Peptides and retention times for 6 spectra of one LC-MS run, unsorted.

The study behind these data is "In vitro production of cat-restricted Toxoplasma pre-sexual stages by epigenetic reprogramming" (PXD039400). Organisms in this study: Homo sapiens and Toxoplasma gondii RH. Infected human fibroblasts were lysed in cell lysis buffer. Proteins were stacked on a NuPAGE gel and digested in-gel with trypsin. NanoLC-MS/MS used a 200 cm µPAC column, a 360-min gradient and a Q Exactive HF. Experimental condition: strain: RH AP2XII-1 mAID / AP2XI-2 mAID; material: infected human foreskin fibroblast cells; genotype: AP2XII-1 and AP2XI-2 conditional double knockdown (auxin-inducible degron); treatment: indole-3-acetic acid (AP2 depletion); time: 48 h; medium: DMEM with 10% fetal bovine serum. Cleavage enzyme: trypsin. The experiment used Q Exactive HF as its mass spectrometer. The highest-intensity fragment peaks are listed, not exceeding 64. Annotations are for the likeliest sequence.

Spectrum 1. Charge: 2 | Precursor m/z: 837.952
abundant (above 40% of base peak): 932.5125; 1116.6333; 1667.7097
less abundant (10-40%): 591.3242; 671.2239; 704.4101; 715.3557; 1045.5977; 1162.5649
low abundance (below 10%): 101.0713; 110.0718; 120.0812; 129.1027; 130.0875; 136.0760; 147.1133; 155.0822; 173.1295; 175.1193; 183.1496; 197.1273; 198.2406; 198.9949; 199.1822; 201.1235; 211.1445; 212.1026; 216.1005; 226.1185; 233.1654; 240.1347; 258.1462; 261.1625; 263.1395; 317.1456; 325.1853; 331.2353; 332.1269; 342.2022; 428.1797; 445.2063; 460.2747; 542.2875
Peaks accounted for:
- y1-H2O, 129.1027
- y1-NH3, 130.0875
- y1, 147.1133
- a2, 173.1295
- b2, 201.1235
- internal-SGA, 216.1005
- b3-H2O, 240.1347
- b3, 258.1462
- internal-SGAT, 317.1456
- y3, 331.2353
- internal-MEA, 332.1269
- internal-LDL, 342.2022
- y4, 460.2747
- y5, 591.3242
- y6, 704.4101
- y8, 932.5125
- y9, 1045.5977
- y10, 1116.6333
Peptide call: ISGATEALDLLMEAIK
Conf.: secure, 99%
Alternative assignments: none
Recorded at 366.8 min

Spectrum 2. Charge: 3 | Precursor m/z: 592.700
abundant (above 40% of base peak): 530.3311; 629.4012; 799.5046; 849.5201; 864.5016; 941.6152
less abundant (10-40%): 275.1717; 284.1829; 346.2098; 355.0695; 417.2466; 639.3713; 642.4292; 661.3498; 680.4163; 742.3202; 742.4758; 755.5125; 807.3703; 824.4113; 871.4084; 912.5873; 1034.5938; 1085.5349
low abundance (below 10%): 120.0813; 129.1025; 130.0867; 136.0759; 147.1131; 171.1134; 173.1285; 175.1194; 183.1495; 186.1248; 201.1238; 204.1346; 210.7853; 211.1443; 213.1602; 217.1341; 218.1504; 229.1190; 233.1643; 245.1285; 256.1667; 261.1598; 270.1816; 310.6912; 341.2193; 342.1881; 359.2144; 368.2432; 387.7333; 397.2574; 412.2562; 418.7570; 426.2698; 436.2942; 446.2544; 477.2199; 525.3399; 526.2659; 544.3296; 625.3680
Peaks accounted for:
- imm F, 120.0813
- y1-H2O, 129.1025
- y1-NH3, 130.0867
- y1, 147.1131
- internal-LG, 171.1134
- a2, 183.1495
- y2-H2O, 186.1248
- y2, 204.1346
- b2, 211.1443
- internal-LV, 213.1602
- internal-PF-CO, 217.1341
- internal-FL-CO, 233.1643
- internal-PF, 245.1285
- internal-LAA, 256.1667
- internal-FL, 261.1598
- internal-GLV, 270.1816
- y3, 275.1717
- b6 2+, 310.6912
- y4, 346.2098
- b7 2+, 359.2144
- y5, 417.2466
- internal-LKPS, 426.2698
- b4, 436.2942
- internal-PSPPF, 526.2659
- y6, 530.3311
- internal-PPFLGL, 625.3680
- y7, 629.4012
- b13 2+, 680.4163
- y8, 742.4758
- y9, 799.5046
- b8, 864.5016
- y10, 912.5873
- b10, 1034.5938
Peptide call: PLKPSPPFLGLVLAAAGK
Conf.: secure, 99%
Alternative assignments: none
Recorded at 299.1 min

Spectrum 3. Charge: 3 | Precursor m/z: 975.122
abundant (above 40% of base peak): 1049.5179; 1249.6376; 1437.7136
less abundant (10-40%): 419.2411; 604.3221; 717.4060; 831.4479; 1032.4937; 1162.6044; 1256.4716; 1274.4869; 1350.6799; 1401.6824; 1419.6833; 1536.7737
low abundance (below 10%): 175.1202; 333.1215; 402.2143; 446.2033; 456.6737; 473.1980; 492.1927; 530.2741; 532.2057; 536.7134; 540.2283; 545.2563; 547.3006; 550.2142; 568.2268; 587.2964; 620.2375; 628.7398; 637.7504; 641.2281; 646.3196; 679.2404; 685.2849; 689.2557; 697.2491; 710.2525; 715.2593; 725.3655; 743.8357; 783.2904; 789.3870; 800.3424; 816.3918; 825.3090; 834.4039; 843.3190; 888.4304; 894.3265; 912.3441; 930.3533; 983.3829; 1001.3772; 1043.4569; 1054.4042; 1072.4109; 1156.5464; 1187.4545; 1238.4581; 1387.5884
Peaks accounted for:
- y1, 175.1202
- internal-W(+31.99)N, 333.1215
- y3-NH3, 402.2143
- y3, 419.2411
- internal-LW(+31.99)N, 446.2033
- y4-NH3, 530.2741
- a5, 540.2283
- y4, 547.3006
- b5-H2O, 550.2142
- b5, 568.2268
- y5-NH3, 587.2964
- y5, 604.3221
- b6-H2O, 697.2491
- b6, 715.2593
- y6, 717.4060
- b7-H2O, 825.3090
- y7, 831.4479
- b7, 843.3190
- b8-H2O, 912.3441
- b8, 930.3533
- b9-H2O, 983.3829
- y8-NH3, 1032.4937
- y8, 1049.5179
- y9, 1162.6044
- b11, 1187.4545
- y10, 1249.6376
- b12-H2O, 1256.4716
- b12, 1274.4869
- y11, 1350.6799
- y12, 1437.7136
- y13, 1536.7737
Peptide call: TTSDYM(+15.99)QSAADSLVSTSLW(+31.99)NIGQPFR
Conf.: probable, 90%
Alternative assignments: none
Recorded at 265.1 min

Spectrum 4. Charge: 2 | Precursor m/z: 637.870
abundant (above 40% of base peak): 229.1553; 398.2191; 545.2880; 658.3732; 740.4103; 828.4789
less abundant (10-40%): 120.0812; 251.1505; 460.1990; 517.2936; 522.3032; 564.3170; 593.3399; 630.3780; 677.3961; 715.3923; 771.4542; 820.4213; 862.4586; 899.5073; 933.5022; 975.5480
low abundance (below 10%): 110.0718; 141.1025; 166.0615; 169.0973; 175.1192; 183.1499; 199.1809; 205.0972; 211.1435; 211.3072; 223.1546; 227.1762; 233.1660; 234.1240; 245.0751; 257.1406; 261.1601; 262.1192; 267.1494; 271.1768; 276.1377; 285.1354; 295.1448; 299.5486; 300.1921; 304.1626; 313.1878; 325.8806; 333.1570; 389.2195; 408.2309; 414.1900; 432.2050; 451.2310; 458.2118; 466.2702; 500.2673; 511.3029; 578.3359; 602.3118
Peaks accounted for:
- imm H, 110.0718
- imm F, 120.0812
- internal-AP-CO, 141.1025
- internal-AP, 169.0973
- internal-LI-CO, 199.1809
- internal-GF, 205.0972
- y2-H2O, 211.1435
- a2, 223.1546
- internal-LI, 227.1762
- y2, 229.1553
- internal-FL-CO, 233.1660
- b2, 251.1505
- internal-HF-CO, 257.1406
- internal-FL, 261.1601
- internal-FF-CO, 267.1494
- internal-HF, 285.1354
- internal-FF, 295.1448
- y3, 300.1921
- internal-IGFA, 389.2195
- b3, 398.2191
- internal-FFL, 408.2309
- internal-HFF, 432.2050
- a4, 517.2936
- b4, 545.2880
- a5, 630.3780
- b5, 658.3732
- b6, 771.4542
- b7, 828.4789
- b8, 975.5480
Peptide call: LHFFLIGFAPL
Conf.: secure, 99%
Alternative assignments: none
Recorded at 361.2 min

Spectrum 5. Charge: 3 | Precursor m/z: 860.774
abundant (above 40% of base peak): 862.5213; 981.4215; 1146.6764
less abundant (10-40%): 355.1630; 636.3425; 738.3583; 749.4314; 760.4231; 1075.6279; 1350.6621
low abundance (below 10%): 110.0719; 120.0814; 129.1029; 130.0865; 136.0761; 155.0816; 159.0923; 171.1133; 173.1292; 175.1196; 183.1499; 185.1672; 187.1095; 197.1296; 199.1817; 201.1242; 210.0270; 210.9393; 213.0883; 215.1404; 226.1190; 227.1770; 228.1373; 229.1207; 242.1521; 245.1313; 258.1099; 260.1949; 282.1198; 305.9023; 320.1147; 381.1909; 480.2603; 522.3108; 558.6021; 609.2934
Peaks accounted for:
- imm H, 110.0719
- imm F, 120.0814
- internal-VA, 171.1133
- internal-IS-CO, 173.1292
- y1, 175.1196
- internal-LL-CO, 199.1817
- internal-IS, 201.1242
- internal-QP, 226.1190
- internal-LL, 227.1770
- internal-VE, 229.1207
- internal-QE, 258.1099
- b3, 282.1198
- internal-PQE, 355.1630
- b4, 381.1909
- b5, 480.2603
- y4, 522.3108
- b6, 609.2934
- y5, 636.3425
- y6, 749.4314
- y7, 862.5213
- b9, 981.4215
- y9, 1075.6279
- y10, 1146.6764
Peptide call: SGHVVEEDQPQEVANVLLNFISR
Conf.: secure, 99%
Alternative assignments: none
Recorded at 345.5 min

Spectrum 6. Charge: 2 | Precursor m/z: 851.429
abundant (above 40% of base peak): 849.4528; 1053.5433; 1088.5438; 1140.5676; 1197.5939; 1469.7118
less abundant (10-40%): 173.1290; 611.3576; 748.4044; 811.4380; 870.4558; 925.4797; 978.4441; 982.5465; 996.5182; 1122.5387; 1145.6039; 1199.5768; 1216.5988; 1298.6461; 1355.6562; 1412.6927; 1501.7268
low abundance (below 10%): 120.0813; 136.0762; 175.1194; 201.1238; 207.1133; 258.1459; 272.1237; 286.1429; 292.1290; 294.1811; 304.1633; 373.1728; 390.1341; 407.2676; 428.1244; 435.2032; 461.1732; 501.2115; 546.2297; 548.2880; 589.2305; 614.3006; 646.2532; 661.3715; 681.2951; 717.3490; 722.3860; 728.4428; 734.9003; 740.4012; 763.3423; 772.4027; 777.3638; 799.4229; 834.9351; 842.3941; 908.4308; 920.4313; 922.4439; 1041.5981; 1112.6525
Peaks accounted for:
- imm F, 120.0813
- imm Y, 136.0762
- a2, 173.1290
- b2, 201.1238
- b3, 258.1459
- internal-VGD, 272.1237
- internal-GDI, 286.1429
- y2, 294.1811
- b4, 373.1728
- y3, 407.2676
- y5, 611.3576
- y6-H2O, 722.3860
- y6, 740.4012
- y7, 811.4380
- y8, 925.4797
- y9, 1088.5438
- y10-NH3, 1199.5768
- y10, 1216.5988
- y13, 1501.7268
Peptide call: TVGDIQYNAEGFLFK
Conf.: secure, 99%
Alternative assignments: none
Recorded at 194.6 min